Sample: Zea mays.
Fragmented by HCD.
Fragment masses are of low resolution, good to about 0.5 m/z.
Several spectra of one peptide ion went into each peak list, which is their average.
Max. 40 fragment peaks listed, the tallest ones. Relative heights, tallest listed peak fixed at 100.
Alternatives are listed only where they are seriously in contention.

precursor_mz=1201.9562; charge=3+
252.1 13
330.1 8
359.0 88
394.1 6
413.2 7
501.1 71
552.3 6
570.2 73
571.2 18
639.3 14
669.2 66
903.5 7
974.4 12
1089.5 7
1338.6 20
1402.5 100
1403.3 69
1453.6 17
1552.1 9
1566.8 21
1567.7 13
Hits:
1. [Acetyl]-GSTAAASVLPVSAGSGEN[Deamidated]LVLILDYGSQYTHLITR (prob. 90%)
Mods: acetylation on the N-terminus and deamidation on N18; Chemical formula: C159H255N41O54; Matched intensity: 83%; Order taken from the database: G1-A4, S7-L9, P10-I22, Y25-Q28, Y29-T30, L32-R35
What each peak is: [(252.1, "y4^2"), (359.0, "b4"), (413.2, "b5-17"), (501.1, "b6"), (570.2, "b7-18"), (571.2, "b7-18 M+1"), (639.3, "y5"), (669.2, "y17^3 or b8-18"), (903.5, "y7"), (1338.6, "y11"), (1402.5, "y26^2"), (1453.6, "y12"), (1552.1, "b31^2 or y29^2"), (1566.8, "y13"), (1567.7, "y13 M+1")]